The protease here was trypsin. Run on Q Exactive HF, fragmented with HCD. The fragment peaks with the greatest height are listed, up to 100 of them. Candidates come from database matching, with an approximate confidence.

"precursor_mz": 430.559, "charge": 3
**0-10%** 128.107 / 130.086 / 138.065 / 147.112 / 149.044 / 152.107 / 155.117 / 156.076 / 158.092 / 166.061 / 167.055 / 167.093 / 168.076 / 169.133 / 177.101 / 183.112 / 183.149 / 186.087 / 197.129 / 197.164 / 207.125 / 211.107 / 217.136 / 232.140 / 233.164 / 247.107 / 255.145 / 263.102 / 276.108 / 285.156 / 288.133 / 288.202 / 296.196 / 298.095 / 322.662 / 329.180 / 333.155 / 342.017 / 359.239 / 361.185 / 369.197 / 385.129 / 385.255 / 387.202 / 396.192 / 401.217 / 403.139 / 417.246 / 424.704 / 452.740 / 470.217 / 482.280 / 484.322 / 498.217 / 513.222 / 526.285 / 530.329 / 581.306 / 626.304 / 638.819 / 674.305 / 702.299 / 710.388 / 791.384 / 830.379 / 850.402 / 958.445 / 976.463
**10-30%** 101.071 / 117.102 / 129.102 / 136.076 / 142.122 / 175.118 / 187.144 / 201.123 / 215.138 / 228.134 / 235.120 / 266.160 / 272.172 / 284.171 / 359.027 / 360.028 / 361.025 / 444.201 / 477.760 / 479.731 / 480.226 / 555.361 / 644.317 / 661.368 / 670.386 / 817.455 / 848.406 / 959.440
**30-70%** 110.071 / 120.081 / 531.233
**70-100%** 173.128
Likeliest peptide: ITVQGFISC(+57.02)HK
Certainty: confident
PTMs: carbamidomethylation on C9
Molecular formula: C57H92N16O16S
Intensity explained: 44%
Bond coverage: 9 of 10
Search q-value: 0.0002
Precursor neutral mass: 1288.655 Da
Identified fragments: y1 = 147.112; y2 = 284.171; y3 = 444.201; y4 = 531.233; y5 = 644.317; y5++ = 322.662; y6 = 791.384; y6++ = 396.192; y7 = 848.406; y7++ = 424.704; y8 = 976.463; b2 = 215.138; y1-H2O = 129.102; y1-NH3 = 130.086; y2-H2O = 266.160; y4-H2O = 513.222; y5-H2O = 626.304; y8-H2O = 958.445; y8-NH3 = 959.440; y8-H2O++ = 479.731; y8-NH3++ = 480.226; b2-H2O = 197.129; b3-H2O = 296.196; a2 = 187.144; VQG internal = 285.156; TVQ internal = 329.180; QGF internal = 333.155; SC(+57.02)H internal = 385.129; imm Q = 101.071; imm H = 110.071; imm F = 120.081